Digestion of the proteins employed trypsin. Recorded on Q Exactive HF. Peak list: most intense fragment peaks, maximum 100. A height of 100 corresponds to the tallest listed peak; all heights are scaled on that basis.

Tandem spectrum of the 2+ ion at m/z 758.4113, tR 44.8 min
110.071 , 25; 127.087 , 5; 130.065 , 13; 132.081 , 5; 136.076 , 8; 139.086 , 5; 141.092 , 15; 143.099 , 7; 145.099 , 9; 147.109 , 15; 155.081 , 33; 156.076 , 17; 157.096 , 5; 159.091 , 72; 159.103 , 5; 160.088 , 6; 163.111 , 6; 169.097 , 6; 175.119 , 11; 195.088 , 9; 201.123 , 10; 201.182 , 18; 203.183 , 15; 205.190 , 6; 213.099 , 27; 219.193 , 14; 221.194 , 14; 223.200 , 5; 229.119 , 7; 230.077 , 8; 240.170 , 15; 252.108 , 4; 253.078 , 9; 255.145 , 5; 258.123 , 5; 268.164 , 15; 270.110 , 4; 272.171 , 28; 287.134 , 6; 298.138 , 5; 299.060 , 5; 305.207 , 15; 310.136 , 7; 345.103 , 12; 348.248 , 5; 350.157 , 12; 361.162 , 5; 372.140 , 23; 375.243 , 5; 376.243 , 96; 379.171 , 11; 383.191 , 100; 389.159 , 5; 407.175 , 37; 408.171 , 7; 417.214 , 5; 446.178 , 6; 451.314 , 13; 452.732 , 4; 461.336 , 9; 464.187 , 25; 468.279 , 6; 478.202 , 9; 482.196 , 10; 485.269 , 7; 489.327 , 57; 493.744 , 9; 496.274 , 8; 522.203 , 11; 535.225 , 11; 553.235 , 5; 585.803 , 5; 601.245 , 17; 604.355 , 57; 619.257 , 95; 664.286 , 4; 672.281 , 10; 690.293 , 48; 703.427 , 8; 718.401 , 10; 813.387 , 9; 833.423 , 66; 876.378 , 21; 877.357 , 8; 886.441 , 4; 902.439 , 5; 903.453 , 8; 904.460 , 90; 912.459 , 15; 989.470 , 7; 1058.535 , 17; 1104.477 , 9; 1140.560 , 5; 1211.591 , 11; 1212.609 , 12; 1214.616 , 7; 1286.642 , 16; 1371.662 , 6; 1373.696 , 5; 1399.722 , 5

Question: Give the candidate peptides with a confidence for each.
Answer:
* (itraq8)-ALDVPWEEPR	98%

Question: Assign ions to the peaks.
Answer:
y1: 175.12
y2: 272.17
y6: 813.39
y7: 912.46
y9: 1140.56
b1: 376.24
b2: 489.33
b3: 604.36
b4: 703.43
y2-NH3: 255.15
y5-NH3²⁺: 350.16
a2: 461.34
imm W: 159.09

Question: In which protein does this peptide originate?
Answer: Peptidase M60 domain-containing protein (C7M84_016017, A0A423SPC0), residues 293 to 302; the same sequence is also encoded elsewhere (other genes: 2).